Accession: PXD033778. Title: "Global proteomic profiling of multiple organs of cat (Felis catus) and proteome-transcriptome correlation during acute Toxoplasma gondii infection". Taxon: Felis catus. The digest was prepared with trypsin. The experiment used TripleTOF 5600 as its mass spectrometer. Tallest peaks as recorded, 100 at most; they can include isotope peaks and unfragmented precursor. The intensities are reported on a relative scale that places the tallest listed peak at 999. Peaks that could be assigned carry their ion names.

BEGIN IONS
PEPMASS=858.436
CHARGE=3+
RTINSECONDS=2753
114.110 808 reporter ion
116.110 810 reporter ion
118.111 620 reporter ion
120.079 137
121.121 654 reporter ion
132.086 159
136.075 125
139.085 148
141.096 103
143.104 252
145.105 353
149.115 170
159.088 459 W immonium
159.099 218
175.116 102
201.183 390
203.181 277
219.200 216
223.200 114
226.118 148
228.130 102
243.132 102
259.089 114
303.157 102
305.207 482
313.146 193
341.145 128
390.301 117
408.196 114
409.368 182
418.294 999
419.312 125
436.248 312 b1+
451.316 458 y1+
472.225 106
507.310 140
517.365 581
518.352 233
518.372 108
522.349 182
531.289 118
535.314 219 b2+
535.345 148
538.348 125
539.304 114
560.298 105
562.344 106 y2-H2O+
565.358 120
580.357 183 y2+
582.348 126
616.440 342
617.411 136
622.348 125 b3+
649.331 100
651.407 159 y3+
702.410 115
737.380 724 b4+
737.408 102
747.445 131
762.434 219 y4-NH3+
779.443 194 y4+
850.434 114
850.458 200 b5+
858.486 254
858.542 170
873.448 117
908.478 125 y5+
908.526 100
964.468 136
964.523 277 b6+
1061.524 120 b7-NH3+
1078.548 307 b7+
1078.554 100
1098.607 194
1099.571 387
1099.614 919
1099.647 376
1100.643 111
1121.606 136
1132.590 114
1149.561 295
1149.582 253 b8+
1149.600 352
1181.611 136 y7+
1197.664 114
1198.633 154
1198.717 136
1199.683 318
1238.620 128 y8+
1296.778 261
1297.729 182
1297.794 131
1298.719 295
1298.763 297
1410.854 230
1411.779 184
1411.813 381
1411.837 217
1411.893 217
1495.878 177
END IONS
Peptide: [+304.2054]-MVSDINNAWGC[+57.0215]LEQAEK[+304.2054] - 99%
Molecular formula: C96[13C]14H177N29[15N]2O35S2 | Monoisotopic mass: 2572.2875 Da | Matched intensity: 32% | Cleavages seen: 15 of 16 | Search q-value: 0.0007 | Source protein: Actinin alpha 1 (ACTN1, A0ABI8ADT8) | Position in protein: 369-385 | Taxon: Felis catus | Precursor neutral mass: 2572.286 Da